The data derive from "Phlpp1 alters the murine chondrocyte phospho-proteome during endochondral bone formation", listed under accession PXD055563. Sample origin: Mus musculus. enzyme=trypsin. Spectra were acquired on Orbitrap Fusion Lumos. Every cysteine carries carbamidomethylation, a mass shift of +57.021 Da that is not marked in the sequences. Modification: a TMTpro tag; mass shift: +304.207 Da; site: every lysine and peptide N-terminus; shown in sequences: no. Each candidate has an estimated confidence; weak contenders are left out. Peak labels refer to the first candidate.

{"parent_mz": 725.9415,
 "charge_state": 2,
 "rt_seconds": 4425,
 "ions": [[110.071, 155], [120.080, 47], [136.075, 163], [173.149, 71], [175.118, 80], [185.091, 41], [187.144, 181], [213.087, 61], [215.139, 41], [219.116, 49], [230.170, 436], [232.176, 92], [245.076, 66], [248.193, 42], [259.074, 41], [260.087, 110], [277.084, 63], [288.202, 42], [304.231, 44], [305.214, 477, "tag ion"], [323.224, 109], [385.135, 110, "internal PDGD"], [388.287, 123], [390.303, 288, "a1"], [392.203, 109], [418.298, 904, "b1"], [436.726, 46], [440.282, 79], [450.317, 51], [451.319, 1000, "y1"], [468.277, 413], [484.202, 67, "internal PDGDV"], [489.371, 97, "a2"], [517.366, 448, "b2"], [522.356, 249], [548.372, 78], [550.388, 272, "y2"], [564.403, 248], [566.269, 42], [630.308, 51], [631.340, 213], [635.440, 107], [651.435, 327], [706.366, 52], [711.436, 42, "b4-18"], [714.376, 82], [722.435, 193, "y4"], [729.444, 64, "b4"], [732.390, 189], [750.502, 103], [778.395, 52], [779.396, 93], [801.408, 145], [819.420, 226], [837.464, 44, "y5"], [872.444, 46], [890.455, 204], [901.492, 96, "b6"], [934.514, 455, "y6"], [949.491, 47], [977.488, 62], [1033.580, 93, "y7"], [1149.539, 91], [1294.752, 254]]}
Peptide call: LVPDGDVK
ID confidence: secure, 99%
Modifications: only the fixed ones | Mass error: -0.3 ppm | Bond coverage: 6 of 7 | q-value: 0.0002 | Protein: SH3 and PX domain-containing protein 2B (Sh3pxd2b, A2AAY5) | Protein positions: 329-336 | Organism: Mus musculus | Measured neutral mass: 1449.868 Da | Residues the ladder does not order: G5-D6